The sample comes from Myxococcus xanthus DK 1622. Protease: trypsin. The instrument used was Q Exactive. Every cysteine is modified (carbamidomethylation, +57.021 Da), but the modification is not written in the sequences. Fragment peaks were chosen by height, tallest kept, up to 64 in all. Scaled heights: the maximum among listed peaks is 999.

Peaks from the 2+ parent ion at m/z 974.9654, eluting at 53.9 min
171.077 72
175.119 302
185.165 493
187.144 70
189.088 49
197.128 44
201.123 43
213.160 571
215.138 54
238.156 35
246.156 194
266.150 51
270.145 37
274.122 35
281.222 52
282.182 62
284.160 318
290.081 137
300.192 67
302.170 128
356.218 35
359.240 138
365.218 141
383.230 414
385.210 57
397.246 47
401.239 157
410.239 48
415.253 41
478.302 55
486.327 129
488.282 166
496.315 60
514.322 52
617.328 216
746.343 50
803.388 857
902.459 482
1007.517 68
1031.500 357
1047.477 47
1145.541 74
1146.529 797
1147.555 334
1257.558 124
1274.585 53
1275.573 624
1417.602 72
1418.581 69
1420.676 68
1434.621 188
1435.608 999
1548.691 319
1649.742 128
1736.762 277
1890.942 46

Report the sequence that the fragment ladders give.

With m/z 974.9654 and charge 2+, the precursor has a neutral mass of 1947.916 Da.

y ions: C-terminus first, starting mass water plus a proton (19.018):
y1 175.119: +156.101 = R
y2 246.156: +71.037 = A
y3 359.240: +113.084 = L/I
y4 488.282: +129.042 = E
y5 617.328: +129.046 = E
y 902.459: +285.131 = perhaps E + R, or V + W (order unknown)
y 1031.500: +129.041 = E
y 1275.573: +244.073 = perhaps D + E, or M(+15.99) + P (order unknown)
y 1435.608: +160.035 = C(+57.02)
y 1548.691: +113.083 = L/I
y 1649.742: +101.051 = T
y 1736.762: +87.020 = S
The last y ion falls 212.16 short of MH+, which corresponds to perhaps L/I + V (order unknown)

b-ion ladder, read starting at the N-terminus, from a single proton (1.007):
b2 213.160: +212.153 = perhaps L/I + V (order unknown)
b3 300.192: +87.032 = S
b4 401.239: +101.047 = T
b5 514.322: +113.083 = L/I
b7 803.388: +289.066 = perhaps C(+57.02) + E (order unknown)
b9 1047.477: +244.089 = perhaps D + E, or M(+15.99) + P (order unknown)
b10 1146.529: +99.052 = V

b 803.388 plus y 1275.573 differs from the neutral mass plus two protons by 129.03 = E
b 803.388 plus y 1031.500 differs from the neutral mass plus two protons by 115.04 = maybe D
b 1146.529 plus y 617.328 differs from the neutral mass plus two protons by 186.07 = perhaps W, or A + D, or E + G (order unknown)

Result: [212.153 Da]STLCE[115.04 Da]EV[186.07 Da]EELAR, incomplete where a mass is shown. Mass does not tell L from I, so L stands for either.

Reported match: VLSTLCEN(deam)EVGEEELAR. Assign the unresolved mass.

212.153: VL, 212.152 by calculation
115.04: N(deam), 115.027 by calculation
186.07: GE, 186.064 by calculation
Peptide mass: 1947.910 Da (calculated).

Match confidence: 99%
Explained peaks:
175.12	y1 +R
246.16	y2 +A
359.24	y3 +L
488.28	y4 +E
617.33	y5 +E
902.46	y8 +VGE
1031.50	y9 +E
1275.57	y11 +EN(deam)
1435.61	y12 +C
1548.69	y13 +L
1649.74	y14 +T
1736.76	y15 +S
213.16	b2 +VL
300.19	b3 +S
401.24	b4 +T
514.32	b5 +L
803.39	b7 +CE
1047.48	b9 +N(deam)E
1146.53	b10 +V
1257.56	y11-H2O
1417.60	y12-H2O
1418.58	y12-NH3
282.18	b3-H2O
383.23	b4-H2O
496.32	b5-H2O
185.17	a2
486.33	a5
171.08	int ST-H2O
187.14	int TL-CO
189.09	int ST
197.13	int TL-H2O
201.12	int LS
215.14	int TL
274.12	int LC
284.16	int LST-H2O
290.08	int CE
302.17	int LST
415.25	int LSTL